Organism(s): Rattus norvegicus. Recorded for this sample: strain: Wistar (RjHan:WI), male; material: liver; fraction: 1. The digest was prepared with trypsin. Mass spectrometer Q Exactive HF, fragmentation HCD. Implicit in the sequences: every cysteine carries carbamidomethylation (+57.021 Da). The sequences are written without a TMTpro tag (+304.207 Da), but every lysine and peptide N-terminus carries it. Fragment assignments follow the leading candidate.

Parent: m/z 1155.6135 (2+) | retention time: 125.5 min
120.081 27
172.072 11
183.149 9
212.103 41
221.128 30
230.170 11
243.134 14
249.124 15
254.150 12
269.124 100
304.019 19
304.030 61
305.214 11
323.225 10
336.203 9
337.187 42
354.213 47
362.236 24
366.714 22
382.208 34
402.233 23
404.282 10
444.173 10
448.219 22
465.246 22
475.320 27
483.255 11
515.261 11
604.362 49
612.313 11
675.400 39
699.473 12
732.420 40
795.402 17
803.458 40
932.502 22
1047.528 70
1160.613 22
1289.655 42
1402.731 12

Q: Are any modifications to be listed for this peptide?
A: None.

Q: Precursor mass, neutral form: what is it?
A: 2309.212 Da, the result of (m/z minus 1.00728) times 2.

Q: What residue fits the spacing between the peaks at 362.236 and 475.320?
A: Delta = 113.084; match: leucine or isoleucine (L/I) (residue mass 113.084).

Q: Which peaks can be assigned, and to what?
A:
- 795.402: y7
- 362.236: b1
- 475.320: b2
- 604.362: b3
- 675.400: b4
- 732.420: b5
- 803.458: b6
- 932.502: b7
- 1047.528: b8
- 1160.613: b9
- 1289.655: b10
- 1402.731: b11
- 172.072: int(NG)
- 212.103: int(PN)
- 221.128: int(TF-CO)
- 243.134: int(IE)
- 249.124: int(TF)
- 269.124: int(PNG)
- 382.208: int(LPNG)
- 483.255: int(PNGLT)
- 120.081: immonium F
- 305.214: intact tag

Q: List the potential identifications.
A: GIEAGAEDLEILPNGLTFF
ID confidence: confident
Other possibilities: none in contention